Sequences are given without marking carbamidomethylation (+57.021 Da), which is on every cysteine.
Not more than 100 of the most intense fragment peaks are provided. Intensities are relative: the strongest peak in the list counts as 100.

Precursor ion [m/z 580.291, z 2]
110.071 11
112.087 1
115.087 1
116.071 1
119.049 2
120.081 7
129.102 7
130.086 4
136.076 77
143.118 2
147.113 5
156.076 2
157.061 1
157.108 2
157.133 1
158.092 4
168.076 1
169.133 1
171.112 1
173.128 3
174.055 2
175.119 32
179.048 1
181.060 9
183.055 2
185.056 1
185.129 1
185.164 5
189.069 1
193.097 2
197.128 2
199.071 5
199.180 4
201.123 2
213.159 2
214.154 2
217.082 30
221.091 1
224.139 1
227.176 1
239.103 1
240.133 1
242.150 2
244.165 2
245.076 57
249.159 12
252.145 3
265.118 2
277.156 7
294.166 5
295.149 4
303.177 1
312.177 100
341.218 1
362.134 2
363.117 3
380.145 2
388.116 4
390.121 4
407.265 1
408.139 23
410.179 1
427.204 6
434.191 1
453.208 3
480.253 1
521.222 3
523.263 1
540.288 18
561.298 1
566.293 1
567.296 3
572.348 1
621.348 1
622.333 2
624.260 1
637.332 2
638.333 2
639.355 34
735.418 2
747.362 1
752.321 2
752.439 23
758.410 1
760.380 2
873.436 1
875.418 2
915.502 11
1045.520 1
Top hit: DEYLVLDHR (confident, 99%)
Calculated monoisotopic mass: 1158.5669 Da
Matched intensity: 79%
Backbone bonds with an ion: 7 of 8
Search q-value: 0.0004
Observed mass: 1158.567 Da
Ions assigned: 175.119 y1 | 312.177 y2 | 427.204 y3 | 540.288 y4 | 639.355 y5 | 752.439 y6 | 915.502 y7 | 245.076 b2 | 408.139 b3 | 521.222 b4 | 157.108 y1-H2O | 158.092 y1-NH3 | 294.166 y2-H2O | 295.149 y2-NH3 | 410.179 y3-NH3 | 523.263 y4-NH3 | 621.348 y5-H2O | 622.333 y5-NH3 | 735.418 y6-NH3 | 217.082 a2 | 380.145 a3 | 185.164 internal LV-CO | 213.159 internal LV | 249.159 internal YL-CO | 277.156 internal YL | 110.071 imm H | 112.087 imm R-NH3 | 136.076 imm Y

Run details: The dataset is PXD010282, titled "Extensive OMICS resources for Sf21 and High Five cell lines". Organisms in this study: Spodoptera frugiperda and Trichoplusia ni. Sample conditions: strain: Sf21; material: cells; extract: tryptic peptides, high pH reversed-phase prefractionated; method: MaxQuant Andromeda peak list, HCD FTMS. The digesting enzyme was trypsin. The software merged each recognised isotope cluster into one peak at charge 1.